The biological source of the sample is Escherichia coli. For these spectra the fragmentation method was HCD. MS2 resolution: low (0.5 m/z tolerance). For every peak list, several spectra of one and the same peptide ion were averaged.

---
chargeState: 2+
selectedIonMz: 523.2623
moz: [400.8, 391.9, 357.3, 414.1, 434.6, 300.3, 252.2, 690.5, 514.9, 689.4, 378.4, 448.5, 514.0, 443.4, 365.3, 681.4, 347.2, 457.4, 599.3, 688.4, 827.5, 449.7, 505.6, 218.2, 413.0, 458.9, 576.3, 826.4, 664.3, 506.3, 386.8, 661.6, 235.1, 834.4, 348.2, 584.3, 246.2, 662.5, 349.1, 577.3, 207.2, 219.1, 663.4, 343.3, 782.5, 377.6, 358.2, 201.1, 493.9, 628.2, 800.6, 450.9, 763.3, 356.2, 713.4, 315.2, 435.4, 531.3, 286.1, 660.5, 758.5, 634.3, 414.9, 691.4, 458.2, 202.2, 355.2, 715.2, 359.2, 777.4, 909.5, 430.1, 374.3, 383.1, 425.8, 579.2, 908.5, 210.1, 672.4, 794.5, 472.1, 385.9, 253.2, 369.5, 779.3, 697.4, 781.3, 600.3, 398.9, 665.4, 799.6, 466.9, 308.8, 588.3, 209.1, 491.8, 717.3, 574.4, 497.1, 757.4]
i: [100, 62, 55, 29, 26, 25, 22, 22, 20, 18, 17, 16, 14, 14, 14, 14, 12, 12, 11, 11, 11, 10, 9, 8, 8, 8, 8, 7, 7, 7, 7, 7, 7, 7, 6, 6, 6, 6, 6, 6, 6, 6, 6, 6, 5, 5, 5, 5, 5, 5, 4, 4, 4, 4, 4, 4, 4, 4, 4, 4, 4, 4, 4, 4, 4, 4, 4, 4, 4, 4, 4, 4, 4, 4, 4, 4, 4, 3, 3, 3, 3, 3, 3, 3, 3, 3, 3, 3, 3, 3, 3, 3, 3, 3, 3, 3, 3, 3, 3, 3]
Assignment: HNLPHNSLN (confidence 99%)
Mods: none | Molecular formula: C44H68N16O14 | Monoisotopic mass: 1044.5101 Da | Bonds covered: 8 of 8 | Order taken from the database: none
Explained peaks: 246.2: y2, 584.3: y5, 681.4: y6, 794.5: y7, 908.5: y8, 252.2: b2, 365.3: b3, 599.3: b5, 300.3: b5^2, 713.4: b6, 357.3: b6^2, 800.6: b7, 400.8: b7^2, 457.4: b8^2, 235.1: b2-17, 347.2: b3-18, 782.5: b7-18, 391.9: b7-18^2, 600.3: b5 13C